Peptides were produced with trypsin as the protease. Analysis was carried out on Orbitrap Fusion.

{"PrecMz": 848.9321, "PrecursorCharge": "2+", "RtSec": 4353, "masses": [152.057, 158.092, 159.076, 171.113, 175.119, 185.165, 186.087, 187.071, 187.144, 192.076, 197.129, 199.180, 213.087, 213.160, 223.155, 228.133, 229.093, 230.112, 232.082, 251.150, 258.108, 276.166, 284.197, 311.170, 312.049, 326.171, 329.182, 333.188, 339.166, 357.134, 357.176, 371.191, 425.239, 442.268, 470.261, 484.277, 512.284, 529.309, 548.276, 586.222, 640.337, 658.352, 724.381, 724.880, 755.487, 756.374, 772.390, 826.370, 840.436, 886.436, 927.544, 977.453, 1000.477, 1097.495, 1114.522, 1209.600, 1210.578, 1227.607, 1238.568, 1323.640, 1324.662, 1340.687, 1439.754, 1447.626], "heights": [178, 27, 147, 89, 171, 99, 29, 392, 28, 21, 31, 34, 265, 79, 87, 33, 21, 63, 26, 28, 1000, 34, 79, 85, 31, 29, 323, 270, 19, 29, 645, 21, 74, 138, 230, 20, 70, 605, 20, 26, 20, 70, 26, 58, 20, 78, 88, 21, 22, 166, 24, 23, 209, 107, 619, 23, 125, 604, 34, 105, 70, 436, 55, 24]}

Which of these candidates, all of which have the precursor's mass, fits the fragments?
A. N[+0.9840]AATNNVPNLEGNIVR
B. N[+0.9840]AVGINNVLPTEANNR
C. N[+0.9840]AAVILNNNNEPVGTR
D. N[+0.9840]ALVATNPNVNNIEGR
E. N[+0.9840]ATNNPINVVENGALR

(C)
Ion matches (b and y): 4 for A, 2 for B, 16 for C, 4 for D and 2 for E.

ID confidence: near certain
Peak labels: 158.09 is y1-NH3+; 159.08 is a2+; 171.11 is int AV; 175.12 is y1+; 185.17 is int VI-CO; 187.07 is b2+; 197.13 is int PV; 213.16 is int VI; 228.13 is int LN; 229.09 is int NN; 230.11 is a3+; 258.11 is b3+; 276.17 is y2+; 284.20 is int AVI; 326.17 is int EPV; 329.18 is a4+; 333.19 is y3+; 339.17 is b4-H2O+; 357.18 is b4+; 442.27 is a5+; 470.26 is b5+; 512.28 is y5-NH3+; 529.31 is y5+; 640.34 is y6-H2O+; 658.35 is y6+; 772.39 is y7+; 886.44 is y8+; 1000.48 is y9+; 1097.50 is y10-NH3+; 1114.52 is y10+; 1209.60 is y11-H2O+; 1210.58 is y11-NH3+; 1227.61 is y11+; 1340.69 is y12+; 1439.75 is y13+